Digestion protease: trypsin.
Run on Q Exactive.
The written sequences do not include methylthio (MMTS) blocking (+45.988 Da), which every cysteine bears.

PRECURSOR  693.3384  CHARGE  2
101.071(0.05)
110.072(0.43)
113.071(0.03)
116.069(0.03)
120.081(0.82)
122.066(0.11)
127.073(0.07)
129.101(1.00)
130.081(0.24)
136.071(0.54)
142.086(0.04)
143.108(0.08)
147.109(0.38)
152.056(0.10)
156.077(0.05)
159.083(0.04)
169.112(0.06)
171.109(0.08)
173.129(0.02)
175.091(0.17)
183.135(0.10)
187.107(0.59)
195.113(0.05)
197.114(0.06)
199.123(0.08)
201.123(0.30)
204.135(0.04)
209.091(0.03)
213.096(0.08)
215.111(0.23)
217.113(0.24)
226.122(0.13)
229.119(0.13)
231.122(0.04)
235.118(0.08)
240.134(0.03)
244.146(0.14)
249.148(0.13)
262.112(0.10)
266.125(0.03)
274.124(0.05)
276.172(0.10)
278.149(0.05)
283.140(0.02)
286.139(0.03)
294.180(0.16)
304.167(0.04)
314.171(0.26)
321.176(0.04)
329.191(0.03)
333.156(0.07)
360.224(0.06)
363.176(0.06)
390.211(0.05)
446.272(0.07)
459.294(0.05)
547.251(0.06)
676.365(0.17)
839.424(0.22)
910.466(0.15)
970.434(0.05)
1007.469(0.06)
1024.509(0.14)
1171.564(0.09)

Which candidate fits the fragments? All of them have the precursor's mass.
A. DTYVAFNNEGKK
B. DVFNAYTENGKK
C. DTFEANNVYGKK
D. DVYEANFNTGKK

Candidate B.

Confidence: confident, 99%
Ion assignments:
129.101  y1-H2O
120.081  imm(F)
187.107  a2
839.424  y7
676.365  y6
910.466  y8
1024.509  y9
1171.564  y10
446.272  y4
333.156  int. FNA
547.251  b5
1007.469  y9-NH3